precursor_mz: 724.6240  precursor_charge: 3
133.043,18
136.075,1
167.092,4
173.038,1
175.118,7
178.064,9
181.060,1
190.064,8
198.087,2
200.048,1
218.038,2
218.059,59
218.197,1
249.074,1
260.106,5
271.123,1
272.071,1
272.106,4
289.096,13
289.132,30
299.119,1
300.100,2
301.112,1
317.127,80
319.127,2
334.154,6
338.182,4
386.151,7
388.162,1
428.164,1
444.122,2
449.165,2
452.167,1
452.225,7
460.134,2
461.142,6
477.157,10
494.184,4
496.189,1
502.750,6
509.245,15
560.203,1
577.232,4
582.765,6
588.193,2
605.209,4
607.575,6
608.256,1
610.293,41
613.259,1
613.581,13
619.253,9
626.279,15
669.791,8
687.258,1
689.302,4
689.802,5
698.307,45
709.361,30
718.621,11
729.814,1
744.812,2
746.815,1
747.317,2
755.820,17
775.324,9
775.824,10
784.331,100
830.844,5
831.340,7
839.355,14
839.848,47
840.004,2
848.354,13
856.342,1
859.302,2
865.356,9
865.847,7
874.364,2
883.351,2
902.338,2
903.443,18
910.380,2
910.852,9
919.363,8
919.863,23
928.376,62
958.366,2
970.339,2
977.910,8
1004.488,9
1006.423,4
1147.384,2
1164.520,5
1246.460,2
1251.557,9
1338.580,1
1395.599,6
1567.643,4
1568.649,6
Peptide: C[Carbamidomethyl]GVC[Carbamidomethyl]QGDGSSC[Carbamidomethyl]TH[Carbamidomethyl]VTGNYR - 90%
Formula: C83H130N30O33S3; Error: -3.5 ppm; Taxon: Mus musculus; Measured neutral mass: 2170.850 Da; Order not shown by the fragments: none
Peak assignments: 133.043 is a1, 136.075 is Imm-Y, 175.118 is y1, 190.064 is a2, 200.048 is b2-H2O, 218.059 is b2, 260.106 is VC[Carbamidomethyl] internal, 289.096 is C[Carbamidomethyl]Q internal, 289.132 is a3, 299.119 is b3-H2O, 301.112 is QGD internal, 317.127 is b3, 338.182 is y2, 388.162 is VC[Carbamidomethyl]Q internal, 449.165 is a4, 452.225 is y3, 461.142 is C[Carbamidomethyl]QGD internal, 477.157 is b4, 502.750 is y8++, 509.245 is y4, 582.765 is y9++, 588.193 is b5-NH3, 610.293 is y5, 619.253 is y16+++, 626.279 is y10++, 669.791 is y11++, 689.302 is y12-H2O++, 689.802 is y12-H2O++ isotope, 698.307 is y12++, 709.361 is y6, 718.621 is parent-H2O+++, 746.815 is y13-H2O++, 747.317 is y13-H2O++ isotope, 755.820 is y13++, 775.324 is y14-H2O++, 775.824 is y14-NH3++, 784.331 is y14++, 839.355 is y15-H2O++, 839.848 is y15-NH3++, 848.354 is y15++, 903.443 is y7, 919.363 is y16-H2O++, 919.863 is y16-NH3++, 928.376 is y16++, 977.910 is y17++, 1004.488 is y8, 1006.423 is y18++, 1164.520 is y9, 1251.557 is y10, 1338.580 is y11, 1395.599 is y12, 1567.643 is y14, 1568.649 is y14 isotope

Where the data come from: Source species: Mus musculus. Sample details: strain: HEK293T (expression host); material: purified recombinant ADAMTSL2-Myc-6xHis protein. The enzyme used for digestion was trypsin. The instrument in this experiment was Q Exactive; ions were fragmented by HCD.